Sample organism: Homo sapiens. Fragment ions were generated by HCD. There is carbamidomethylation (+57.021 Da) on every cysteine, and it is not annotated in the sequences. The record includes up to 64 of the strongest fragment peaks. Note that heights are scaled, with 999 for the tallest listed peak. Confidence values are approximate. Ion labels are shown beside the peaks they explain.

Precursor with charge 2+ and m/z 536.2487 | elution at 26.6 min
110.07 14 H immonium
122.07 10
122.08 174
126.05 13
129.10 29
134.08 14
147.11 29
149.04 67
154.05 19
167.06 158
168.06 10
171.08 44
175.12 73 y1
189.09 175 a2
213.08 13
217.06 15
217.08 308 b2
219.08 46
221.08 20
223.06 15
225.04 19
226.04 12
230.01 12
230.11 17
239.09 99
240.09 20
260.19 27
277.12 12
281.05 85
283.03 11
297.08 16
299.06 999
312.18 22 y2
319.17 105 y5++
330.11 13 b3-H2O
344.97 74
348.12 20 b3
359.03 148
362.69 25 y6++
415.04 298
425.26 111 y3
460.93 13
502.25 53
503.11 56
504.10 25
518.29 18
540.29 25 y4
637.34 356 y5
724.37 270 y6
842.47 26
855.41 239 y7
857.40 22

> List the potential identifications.
#1 SEMSPDLHR: very high, 99%